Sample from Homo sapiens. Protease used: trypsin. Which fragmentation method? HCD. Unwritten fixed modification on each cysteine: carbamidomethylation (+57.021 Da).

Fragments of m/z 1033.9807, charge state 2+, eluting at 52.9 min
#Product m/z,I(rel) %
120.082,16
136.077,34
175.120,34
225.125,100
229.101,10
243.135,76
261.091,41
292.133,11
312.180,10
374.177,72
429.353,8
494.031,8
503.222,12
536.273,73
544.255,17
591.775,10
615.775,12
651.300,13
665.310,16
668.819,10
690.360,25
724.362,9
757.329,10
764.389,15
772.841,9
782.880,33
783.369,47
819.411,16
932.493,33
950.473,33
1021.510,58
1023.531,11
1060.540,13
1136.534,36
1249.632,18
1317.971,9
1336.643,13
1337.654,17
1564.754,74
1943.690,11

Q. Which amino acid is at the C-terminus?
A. The residue is arginine (R).

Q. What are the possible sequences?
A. (ac)-SIMEPMSLDAWLDSHHR
Confidence in the match: secure, 99%

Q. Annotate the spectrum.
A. 225.125 (b2-H2O), 243.135 (b2), 1564.754 (y13), 536.273 (y4), 374.177 (b3), 1021.510 (y8), 261.091 (ME internal), 1136.534 (y9), 175.120 (y1), 782.880 (y13²⁺), 950.473 (y7), 1249.632 (y10), 1337.654 (y11 iso1), 764.389 (y6), 1336.643 (y11), 651.300 (y5), 503.222 (b4), 312.180 (y2), 668.819 (y11²⁺), 229.101 (PM internal)

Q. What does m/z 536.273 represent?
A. m/z 536.273: y4, the last 4 residues (SHHR), charge 1+.

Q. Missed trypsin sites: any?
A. No, none.

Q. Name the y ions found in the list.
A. y1, y2, y4, y5, y6, y7, y8, y9, y10, y11 and y13.

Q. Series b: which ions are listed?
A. b2, b3 and b4.